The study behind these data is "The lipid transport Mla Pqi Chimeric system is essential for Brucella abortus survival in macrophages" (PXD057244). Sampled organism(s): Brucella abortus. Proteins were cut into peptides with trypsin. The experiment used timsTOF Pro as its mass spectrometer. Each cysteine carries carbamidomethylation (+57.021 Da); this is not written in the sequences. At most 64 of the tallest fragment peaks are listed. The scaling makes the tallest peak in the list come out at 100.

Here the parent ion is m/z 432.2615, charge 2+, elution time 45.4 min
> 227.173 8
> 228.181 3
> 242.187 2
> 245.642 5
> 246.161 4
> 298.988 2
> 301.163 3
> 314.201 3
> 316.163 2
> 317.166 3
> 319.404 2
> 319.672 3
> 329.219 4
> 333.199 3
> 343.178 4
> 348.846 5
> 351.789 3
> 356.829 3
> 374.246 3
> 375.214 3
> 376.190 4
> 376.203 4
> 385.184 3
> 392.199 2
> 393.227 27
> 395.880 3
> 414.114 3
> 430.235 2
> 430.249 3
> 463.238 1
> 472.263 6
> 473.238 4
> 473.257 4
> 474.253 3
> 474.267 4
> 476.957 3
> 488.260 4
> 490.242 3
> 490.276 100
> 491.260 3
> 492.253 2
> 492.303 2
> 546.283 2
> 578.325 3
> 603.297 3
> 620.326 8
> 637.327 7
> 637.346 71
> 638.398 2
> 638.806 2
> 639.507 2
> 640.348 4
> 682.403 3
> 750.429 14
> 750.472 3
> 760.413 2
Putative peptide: LLFPFAR
Confidence in the match: 99%
Mods: none; Calculated mass: 862.5065 Da; Backbone bonds with an ion: 5 of 6; Precursor neutral mass: 862.508 Da; Order not fixed by the main ion series: A6-R7
Peak identities: 227.173 = b2; 245.642 = y4(2+); 246.161 = y2; 316.163 = PFA internal; 374.246 = b3; 375.214 = y3-18; 376.203 = y3-17; 392.199 = FPF internal; 393.227 = y3; 472.263 = y4-18; 473.257 = y4-17; 490.276 = y4; 620.326 = y5-17; 637.346 = y5; 750.429 = y6